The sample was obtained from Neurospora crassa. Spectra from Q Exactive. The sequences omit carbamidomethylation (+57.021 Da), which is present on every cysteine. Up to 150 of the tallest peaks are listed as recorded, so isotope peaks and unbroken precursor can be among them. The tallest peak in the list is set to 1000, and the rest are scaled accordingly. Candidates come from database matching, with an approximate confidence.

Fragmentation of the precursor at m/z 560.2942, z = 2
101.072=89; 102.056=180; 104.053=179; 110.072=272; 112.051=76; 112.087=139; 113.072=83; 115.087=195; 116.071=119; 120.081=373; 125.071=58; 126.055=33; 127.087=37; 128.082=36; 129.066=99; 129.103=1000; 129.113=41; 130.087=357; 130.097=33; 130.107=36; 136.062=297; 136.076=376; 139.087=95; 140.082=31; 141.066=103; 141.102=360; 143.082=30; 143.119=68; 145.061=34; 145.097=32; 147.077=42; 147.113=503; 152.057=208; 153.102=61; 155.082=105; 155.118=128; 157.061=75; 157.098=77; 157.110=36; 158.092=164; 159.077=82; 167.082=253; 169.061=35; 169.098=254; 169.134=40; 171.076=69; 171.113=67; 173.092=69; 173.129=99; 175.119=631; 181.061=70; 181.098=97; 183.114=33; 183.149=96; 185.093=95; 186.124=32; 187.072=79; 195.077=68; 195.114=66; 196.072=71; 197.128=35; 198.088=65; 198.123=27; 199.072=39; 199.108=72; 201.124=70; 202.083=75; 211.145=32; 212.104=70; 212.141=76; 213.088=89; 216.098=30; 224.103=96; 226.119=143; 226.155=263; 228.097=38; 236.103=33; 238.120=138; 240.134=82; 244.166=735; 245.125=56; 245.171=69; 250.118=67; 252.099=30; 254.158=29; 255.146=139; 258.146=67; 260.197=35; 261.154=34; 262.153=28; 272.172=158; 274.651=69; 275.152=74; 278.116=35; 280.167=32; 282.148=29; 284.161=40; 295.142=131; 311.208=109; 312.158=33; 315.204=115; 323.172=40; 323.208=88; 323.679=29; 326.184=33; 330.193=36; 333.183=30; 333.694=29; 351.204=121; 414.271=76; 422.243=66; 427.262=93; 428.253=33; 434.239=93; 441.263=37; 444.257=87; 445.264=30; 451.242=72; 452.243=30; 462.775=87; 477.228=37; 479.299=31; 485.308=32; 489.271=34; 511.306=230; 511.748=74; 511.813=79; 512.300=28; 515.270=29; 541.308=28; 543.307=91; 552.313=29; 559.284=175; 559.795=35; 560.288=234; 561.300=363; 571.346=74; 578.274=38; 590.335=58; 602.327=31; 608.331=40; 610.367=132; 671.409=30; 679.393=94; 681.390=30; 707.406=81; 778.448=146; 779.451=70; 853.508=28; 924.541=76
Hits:
- PAS(ph)LKEVAPK [0.99]
Chemical formula: C47H83N12O17P
Calculated monoisotopic mass: 1118.5737 Da
Bonds covered: 6 of 9
Order taken from the database: P1-A2, S3-L4, K5-E6
Peak labels:
147.11,y1
244.17,y2
315.20,y3
414.27,y4
671.41,y6
169.10,b2
129.10,y1-H2O
130.09,y1-NH3
226.16,y2-H2O
853.51,y8-H3PO4
427.26,y8-H3PO4^2
238.12,b3-H3PO4
351.20,b4-H3PO4
479.30,b5-H3PO4
707.41,b7-H3PO4
778.45,b8-H3PO4
141.10,a2
511.31,precursor-H3PO4^2
560.29,precursor^2
428.25,int KEVA
102.06,imm E
245.17,y2 isotope
511.81,precursor-H3PO4^2 isotope
779.45,b8-H3PO4 isotope